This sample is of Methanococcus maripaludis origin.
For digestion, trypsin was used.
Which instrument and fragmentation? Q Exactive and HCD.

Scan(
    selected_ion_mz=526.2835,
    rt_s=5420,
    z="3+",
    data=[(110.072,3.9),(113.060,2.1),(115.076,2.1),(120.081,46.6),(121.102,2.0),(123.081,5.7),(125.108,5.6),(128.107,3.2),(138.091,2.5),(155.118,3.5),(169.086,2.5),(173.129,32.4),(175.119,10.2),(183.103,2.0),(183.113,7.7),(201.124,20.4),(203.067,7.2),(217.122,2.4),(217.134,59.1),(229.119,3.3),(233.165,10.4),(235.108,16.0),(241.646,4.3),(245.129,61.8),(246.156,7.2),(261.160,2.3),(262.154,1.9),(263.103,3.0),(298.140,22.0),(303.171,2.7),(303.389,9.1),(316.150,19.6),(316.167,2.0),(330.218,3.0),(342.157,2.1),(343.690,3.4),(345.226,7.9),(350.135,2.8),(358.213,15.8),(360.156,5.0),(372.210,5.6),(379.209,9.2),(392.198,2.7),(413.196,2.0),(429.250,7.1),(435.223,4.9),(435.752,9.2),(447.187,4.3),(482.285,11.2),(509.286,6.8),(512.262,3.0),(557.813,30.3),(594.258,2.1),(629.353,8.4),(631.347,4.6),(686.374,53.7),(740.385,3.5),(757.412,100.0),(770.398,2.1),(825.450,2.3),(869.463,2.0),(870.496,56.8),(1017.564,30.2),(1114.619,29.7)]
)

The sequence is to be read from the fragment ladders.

The precursor ion at m/z 526.2835 carries charge 3+, so its neutral mass is 1575.829 Da.

Reading from the C-terminal end, the y series starts at water plus a proton (19.018):
y1 175.119: +156.101 = R
y2 246.156: +71.037 = A
y3 345.226: +99.070 = V
y4 482.285: +137.059 = H
y5 629.353: +147.068 = F
y6 686.374: +57.021 = G
y7 757.412: +71.038 = A
y8 870.496: +113.084 = L/I
y9 1017.564: +147.068 = F
y10 1114.619: +97.055 = P
Between the last y ion and the whole peptide (MH+): 462.22 = a stretch of undetermined residues

b series (read from the N-terminus; start 1.007, a proton):
b2 201.124: +200.117 = perhaps L/I + S, or T + V (order unknown)
b3 316.150: +115.026 = D

Between the cleavages of b 316.150 and y 1114.619, by the precursor mass: 147.07 = F

Together the steps give (200.117 Da)DFPFLAGFHVAR, with each open stretch written as its mass. I and L are not distinguished.

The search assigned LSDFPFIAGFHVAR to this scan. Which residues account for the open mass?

LS weighs 200.116, for the gap of 200.117.
Total: 1575.820 Da calculated, 1575.829 Da from the precursor.

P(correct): 99%
Ions assigned:
175.119 → y1
246.156 → y2
345.226 → y3
482.285 → y4
241.646 → y4++
629.353 → y5
686.374 → y6
343.690 → y6++
757.412 → y7
379.209 → y7++
870.496 → y8
435.752 → y8++
1017.564 → y9
509.286 → y9++
1114.619 → y10
557.813 → y10++
631.347 → y11++
201.124 → b2
316.150 → b3
740.385 → y7-NH3
183.113 → b2-H2O
298.140 → b3-H2O
173.129 → a2
203.067 → int SD
217.134 → int FP-CO
233.165 → int FI-CO
235.108 → int DF-CO
245.129 → int FP
261.160 → int FI
263.103 → int DF
342.157 → int GFH
350.135 → int SDF
358.213 → int PFI
360.156 → int DFP
392.198 → int FPF
413.196 → int AGFH
429.250 → int PFIA
447.187 → int SDFP
110.072 → imm(H)
120.081 → imm(F)